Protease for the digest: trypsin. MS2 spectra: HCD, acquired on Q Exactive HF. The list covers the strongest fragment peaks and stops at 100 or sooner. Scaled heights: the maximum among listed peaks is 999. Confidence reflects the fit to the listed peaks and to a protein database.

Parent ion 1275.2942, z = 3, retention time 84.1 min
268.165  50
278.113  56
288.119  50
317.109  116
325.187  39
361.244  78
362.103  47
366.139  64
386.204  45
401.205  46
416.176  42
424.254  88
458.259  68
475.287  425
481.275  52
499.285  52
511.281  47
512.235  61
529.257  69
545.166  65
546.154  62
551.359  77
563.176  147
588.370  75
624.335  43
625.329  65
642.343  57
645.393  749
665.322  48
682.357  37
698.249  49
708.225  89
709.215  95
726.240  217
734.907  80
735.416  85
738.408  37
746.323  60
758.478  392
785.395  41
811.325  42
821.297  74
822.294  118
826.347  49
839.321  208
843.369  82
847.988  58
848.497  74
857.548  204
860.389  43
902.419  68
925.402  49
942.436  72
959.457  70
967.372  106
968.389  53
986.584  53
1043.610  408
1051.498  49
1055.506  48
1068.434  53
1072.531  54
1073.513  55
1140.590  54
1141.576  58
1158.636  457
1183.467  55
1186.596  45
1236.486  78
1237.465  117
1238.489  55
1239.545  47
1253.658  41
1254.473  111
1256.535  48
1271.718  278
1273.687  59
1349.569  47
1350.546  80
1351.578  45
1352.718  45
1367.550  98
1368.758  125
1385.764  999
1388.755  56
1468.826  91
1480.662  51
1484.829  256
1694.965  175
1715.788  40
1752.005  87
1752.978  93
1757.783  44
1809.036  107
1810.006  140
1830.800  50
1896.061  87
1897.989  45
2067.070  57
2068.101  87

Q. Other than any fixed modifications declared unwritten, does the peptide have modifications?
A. The answer is no.

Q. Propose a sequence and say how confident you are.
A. NSDMDYIQTDAIINYGNSGGPLVNLDGEVIGINTLK
Confidence in the match: 99%

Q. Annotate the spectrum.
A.
| m/z | ion |
|---|---|
| 361.244 | y3 |
| 475.287 | y4 |
| 588.370 | y5 |
| 645.393 | y6 |
| 758.478 | y7 |
| 857.548 | y8 |
| 986.584 | y9 |
| 1043.610 | y10 |
| 1158.636 | y11 |
| 1271.718 | y12 |
| 1385.764 | y13 |
| 1484.829 | y14 |
| 1694.965 | y16 |
| 847.988 | y16 2+ |
| 1752.005 | y17 |
| 1896.061 | y19 |
| 317.109 | b3 |
| 563.176 | b5 |
| 726.240 | b6 |
| 839.321 | b7 |
| 967.372 | b8 |
| 1068.434 | b9 |
| 1183.467 | b10 |
| 1480.662 | b13 |
| 1757.783 | b15 |
| 458.259 | y4-NH3 |
| 545.166 | b5-H2O |
| 546.154 | b5-NH3 |
| 708.225 | b6-H2O |
| 709.215 | b6-NH3 |
| 822.294 | b7-NH3 |
| 1236.486 | b11-H2O |
| 1237.465 | b11-NH3 |
| 1349.569 | b12-H2O |
| 1350.546 | b12-NH3 |
| 698.249 | a6 |
| 811.325 | a7 |
| 268.165 | int GPL |
| 278.113 | int NY |
| 288.119 | int TDA |
| 325.187 | int GGPL |
| 362.103 | int DMD |
| 386.204 | int GINT |
| 401.205 | int TDAI |
| 416.176 | int QTDA |
| 424.254 | int PLVN |

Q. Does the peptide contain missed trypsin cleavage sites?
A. No missed cleavages.

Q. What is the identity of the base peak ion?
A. m/z 1385.764 is assigned as y13, that is, the last 13 residues (NLDGEVIGINTLK), charge 1+.

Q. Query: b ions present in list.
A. b3, b5, b6, b7, b8, b9, b10, b13 and b15.